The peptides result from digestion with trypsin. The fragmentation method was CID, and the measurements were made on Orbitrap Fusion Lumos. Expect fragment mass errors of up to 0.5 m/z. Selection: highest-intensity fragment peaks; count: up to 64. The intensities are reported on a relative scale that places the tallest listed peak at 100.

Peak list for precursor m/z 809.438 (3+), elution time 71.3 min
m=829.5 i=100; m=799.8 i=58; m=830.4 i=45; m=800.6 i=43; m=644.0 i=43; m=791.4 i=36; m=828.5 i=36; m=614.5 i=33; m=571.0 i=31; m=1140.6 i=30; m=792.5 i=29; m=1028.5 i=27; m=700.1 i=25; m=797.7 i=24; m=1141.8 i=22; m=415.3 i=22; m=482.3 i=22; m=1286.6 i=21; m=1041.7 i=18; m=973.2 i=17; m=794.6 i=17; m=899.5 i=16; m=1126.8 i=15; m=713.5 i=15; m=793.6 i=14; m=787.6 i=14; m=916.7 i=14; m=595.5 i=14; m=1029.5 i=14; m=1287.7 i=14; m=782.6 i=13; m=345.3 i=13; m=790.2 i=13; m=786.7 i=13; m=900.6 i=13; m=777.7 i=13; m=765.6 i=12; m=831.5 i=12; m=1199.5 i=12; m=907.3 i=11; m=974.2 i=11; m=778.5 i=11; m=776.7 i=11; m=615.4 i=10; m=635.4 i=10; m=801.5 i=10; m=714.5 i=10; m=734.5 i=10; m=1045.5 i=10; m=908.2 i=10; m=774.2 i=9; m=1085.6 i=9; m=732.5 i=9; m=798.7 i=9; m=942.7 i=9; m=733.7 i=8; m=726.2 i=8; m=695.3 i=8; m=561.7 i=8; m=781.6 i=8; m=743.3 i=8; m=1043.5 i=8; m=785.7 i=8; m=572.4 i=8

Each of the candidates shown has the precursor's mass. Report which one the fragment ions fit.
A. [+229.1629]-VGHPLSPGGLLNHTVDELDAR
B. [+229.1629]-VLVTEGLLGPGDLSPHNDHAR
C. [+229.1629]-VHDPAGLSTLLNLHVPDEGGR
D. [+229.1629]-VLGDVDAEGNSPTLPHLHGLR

Result: D, [+229.1629]-VLGDVDAEGNSPTLPHLHGLR.

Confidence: 99%
Labelled peaks: y7 829.5; y15²⁺ or b14²⁺ 799.8; y7 iso1 830.4; b11²⁺ 644.0; b6 828.5; y11²⁺ or b4 614.5; y10²⁺ 571.0; y10 1140.6; b8 1028.5; y13²⁺ or y20³⁺ 700.1; y10 iso1 1141.8; y4 482.3; b11 1286.6; b18²⁺ 1041.7; b17²⁺ 973.2; b7 899.5; b20²⁺ 1126.8; b5 713.5; b16²⁺ 916.7; y5 595.5; b8 iso1 1029.5; b11 iso1 1287.7; y3 345.3; b10 1199.5; b9 1085.6; y6 732.5; y8 942.7; b13²⁺ 743.3; y9 1043.5